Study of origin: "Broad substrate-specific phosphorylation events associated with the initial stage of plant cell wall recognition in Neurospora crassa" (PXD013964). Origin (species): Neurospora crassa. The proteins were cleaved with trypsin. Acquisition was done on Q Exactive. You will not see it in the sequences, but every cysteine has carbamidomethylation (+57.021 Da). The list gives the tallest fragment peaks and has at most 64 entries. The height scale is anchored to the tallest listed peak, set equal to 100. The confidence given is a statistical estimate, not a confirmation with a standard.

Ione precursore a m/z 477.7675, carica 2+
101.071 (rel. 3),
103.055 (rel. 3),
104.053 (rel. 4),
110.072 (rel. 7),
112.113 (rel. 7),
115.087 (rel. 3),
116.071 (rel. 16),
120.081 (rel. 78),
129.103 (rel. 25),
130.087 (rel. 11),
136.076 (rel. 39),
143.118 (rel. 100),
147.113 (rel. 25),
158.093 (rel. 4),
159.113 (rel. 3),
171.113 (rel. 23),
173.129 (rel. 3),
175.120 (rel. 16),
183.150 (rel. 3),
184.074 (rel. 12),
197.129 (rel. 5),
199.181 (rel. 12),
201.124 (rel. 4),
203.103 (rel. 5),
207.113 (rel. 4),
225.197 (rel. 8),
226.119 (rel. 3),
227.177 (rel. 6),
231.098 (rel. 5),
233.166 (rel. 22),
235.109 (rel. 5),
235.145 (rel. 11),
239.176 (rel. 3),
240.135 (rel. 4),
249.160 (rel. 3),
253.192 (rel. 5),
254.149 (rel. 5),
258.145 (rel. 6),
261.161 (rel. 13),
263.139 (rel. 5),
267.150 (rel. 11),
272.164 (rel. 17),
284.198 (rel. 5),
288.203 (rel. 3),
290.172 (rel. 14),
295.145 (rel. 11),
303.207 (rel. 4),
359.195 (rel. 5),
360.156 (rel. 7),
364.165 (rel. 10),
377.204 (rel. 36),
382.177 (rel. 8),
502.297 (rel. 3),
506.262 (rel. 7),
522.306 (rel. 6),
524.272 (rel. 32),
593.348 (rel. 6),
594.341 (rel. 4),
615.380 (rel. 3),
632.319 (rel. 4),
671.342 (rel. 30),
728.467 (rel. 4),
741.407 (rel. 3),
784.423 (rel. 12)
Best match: GLLFFSE(+14.02)K
Assignment confidence: 0.90
Molecular formula: C47H71N9O12
Monoisotopic mass: 953.5222 Da
Precursor error: -1.9 ppm
Bonds covered: 6 of 7
From protein: PH domain-containing protein (NCU00935, Q7SFB2)
Order not fixed by the main ion series: G1-L2
Annotation:
143.118 → a2
120.081 → immonium F
377.204 → y3
524.272 → y4
671.342 → y5
147.113 → y1
129.103 → y1-H2O
171.113 → b2
233.166 → int(LF-CO)
272.164 → y2-H2O
290.172 → y2
261.161 → int(LF)
784.423 → y6
199.181 → int(LL-CO)
295.145 → int(FF)
267.150 → int(FF-CO)
130.087 → y1-NH3
364.165 → int(FFS-H2O)
382.177 → int(FFS)
506.262 → y4-H2O
227.177 → int(LL)
284.198 → b3
235.109 → int(FS)
203.103 → int(SE(+14.02)-CO)
231.098 → int(SE(+14.02))
359.195 → y3-H2O
207.113 → int(FS-CO)